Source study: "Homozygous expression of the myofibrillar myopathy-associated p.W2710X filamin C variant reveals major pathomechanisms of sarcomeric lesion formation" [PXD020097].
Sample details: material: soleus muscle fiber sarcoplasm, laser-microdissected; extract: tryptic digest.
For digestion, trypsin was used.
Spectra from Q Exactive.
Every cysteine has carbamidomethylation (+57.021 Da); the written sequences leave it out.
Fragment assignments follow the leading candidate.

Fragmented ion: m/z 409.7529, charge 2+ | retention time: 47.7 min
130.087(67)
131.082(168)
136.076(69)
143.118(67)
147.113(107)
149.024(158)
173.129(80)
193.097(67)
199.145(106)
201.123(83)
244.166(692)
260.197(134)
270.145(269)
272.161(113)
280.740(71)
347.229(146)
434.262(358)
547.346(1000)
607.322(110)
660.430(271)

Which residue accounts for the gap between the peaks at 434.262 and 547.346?
Gap: 113.084 | Match: leucine or isoleucine (L/I) | Residue mass: 113.084

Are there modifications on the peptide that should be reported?
None.

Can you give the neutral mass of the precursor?
817.491 Da, obtained as 2 × (m/z − 1.00728).

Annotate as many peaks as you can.
147.113	y1 +K
260.197	y2 +L
347.229	y3 +S
434.262	y4 +S
547.346	y5 +L
201.123	b2 +SL
272.161	b3 +A
130.087	y1-NH3
173.129	a2
244.166	a3

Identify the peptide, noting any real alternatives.
SLALSSLK [99%]

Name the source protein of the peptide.
Unconventional myosin-IXa (Myo9a, Q8C170), residues 2392 to 2399.

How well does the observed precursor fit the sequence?
With a calculated m/z of 409.7527, the error comes to +0.4 ppm.

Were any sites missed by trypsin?
Missed cleavages: none.